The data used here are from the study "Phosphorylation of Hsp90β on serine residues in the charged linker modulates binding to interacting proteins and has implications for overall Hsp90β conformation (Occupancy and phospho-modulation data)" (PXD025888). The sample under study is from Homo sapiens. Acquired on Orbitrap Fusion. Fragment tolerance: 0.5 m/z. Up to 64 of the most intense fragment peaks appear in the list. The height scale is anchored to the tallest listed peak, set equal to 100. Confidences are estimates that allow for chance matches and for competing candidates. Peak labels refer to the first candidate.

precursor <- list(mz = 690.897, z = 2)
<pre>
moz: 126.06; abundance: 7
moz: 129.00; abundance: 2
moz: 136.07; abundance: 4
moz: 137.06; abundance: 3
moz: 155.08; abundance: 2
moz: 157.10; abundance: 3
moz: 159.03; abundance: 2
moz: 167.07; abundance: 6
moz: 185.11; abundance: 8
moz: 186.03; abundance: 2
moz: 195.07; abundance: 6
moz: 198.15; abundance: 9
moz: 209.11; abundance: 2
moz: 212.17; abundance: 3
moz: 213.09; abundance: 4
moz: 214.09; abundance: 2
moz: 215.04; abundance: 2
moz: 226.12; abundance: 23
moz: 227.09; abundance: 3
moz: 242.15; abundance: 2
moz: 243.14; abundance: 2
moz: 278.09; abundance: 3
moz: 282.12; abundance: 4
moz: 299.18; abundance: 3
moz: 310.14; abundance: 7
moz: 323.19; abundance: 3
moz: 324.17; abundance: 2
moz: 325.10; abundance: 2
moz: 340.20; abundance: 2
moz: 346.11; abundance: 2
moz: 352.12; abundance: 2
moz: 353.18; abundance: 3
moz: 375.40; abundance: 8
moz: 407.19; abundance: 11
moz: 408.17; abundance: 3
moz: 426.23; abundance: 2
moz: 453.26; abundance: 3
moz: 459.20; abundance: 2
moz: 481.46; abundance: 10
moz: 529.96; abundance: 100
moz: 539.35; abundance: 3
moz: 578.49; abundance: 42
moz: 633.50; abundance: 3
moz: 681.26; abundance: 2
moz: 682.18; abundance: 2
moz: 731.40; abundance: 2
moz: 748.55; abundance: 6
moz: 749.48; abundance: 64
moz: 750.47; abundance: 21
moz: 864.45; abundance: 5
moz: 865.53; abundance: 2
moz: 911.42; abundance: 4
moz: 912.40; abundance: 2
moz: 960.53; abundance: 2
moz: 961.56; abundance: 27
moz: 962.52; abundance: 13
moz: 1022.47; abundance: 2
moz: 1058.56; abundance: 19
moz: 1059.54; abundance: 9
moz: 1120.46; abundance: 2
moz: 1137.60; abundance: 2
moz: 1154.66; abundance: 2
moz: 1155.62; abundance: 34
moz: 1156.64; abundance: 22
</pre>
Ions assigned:
y1 +R(+10) 185.11
y3 +LQ 426.23
y4 +L 539.35
y6 +PL 749.48
y6^2 375.40
y7 +D 864.45
y8 +P 961.56
y8^2 481.46
y9 +P 1058.56
y9^2 529.96
y10 +P 1155.62
y10^2 578.49
b2 +PQ 226.12
b3 +P 323.19
y1-H2O 167.07
y10-H2O 1137.60
b2-NH3 209.11
a2 198.15
y6 isotope 750.47
y7 isotope 865.53
y8 isotope 962.52
y9 isotope 1059.54
y10 isotope 1156.64
Best hit: PQPPPDPLLLQR(+10) (prob. 99%)
Molecular formula: C57[13C]6H103N13[15N]4O17 | Monoisotopic mass: 1379.7801 Da | Share of listed intensity explained: 77% | Cleavages seen: 8 of 11 | Measured neutral mass: 1379.779 Da | Order not fixed by the main ion series: P1-Q2, P7-L8, L10-Q11